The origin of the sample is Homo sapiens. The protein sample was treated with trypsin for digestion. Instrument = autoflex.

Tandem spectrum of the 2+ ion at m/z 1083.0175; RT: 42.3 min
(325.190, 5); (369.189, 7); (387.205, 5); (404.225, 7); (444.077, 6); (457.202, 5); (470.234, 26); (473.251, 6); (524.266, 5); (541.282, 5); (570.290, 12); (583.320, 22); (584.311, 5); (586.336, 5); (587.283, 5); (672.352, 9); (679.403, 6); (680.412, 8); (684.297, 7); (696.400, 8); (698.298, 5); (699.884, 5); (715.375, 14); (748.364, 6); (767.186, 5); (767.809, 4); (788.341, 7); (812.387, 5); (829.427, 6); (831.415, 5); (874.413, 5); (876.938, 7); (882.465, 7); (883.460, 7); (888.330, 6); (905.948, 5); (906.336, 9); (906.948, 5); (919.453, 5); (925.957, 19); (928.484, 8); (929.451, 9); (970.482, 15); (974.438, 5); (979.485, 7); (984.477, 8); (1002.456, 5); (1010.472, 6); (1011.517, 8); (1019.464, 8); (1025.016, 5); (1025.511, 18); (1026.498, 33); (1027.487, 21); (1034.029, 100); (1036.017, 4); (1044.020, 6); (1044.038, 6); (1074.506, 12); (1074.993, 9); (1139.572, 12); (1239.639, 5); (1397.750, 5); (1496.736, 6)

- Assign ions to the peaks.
  470.234,y4
583.320,y5 +L
696.400,y6 +I
882.465,y8 +GE
1011.517,y9 +E
1139.572,y10 +Q
570.290,y10++
404.225,b3 +KQF
974.438,b16++
905.948,y16-H3PO4++
1010.472,y17-NH3++
387.205,b3-NH3
473.251,b4-H3PO4
586.336,b5-H3PO4
715.375,b6-H3PO4
829.427,b7-H3PO4
928.484,b8-H3PO4
1034.029,precursor-H3PO4++
1074.506,precursor-NH3++
883.460,y8 13C

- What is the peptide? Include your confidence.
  {"KQFS[+79.9663]LENVQEGEILHDAK": "99%"}

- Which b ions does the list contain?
  b3 and b16.

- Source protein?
  NEDD4-binding protein 1 (N4BP1, O75113), residues 297 to 314.

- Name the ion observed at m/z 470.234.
  The peak at m/z 470.234 is assigned to y4, which represents the last 4 residues (HDAK), charge 1+.

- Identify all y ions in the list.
  y4, y5, y6, y8, y9 and y10.